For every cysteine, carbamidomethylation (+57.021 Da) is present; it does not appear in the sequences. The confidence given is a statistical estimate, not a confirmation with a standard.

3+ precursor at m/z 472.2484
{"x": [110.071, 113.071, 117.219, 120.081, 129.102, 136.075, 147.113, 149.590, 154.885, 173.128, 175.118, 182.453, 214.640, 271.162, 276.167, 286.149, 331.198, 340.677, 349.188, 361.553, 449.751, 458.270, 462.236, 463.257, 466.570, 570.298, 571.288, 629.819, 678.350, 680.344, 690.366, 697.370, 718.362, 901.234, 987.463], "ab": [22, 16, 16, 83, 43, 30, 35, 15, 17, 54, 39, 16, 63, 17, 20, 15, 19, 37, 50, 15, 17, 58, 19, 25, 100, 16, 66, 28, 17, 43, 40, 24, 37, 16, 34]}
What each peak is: 120.081 immonium F; 175.118 y1+; 214.640 y3++; 286.149 b5++; 340.677 y6-NH3++; 349.188 y6++; 466.570 precursor-NH3+++; 571.288 b5+; 629.819 y11++; 680.344 y6-NH3+; 690.366 a6+; 697.370 y6+; 718.362 b6+; 987.463 b9+
Sequences that fit:
  RQQASFPGDRPR | 90%
Mods: none
Error: +0.6 ppm
From protein: Neurofascin (Nfasc, A0A087WPX3)
Organism: Mus musculus

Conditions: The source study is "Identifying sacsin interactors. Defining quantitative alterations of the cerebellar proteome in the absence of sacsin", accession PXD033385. The study covers Homo sapiens and Mus musculus. For digestion, trypsin was used. Fragmented by HCD.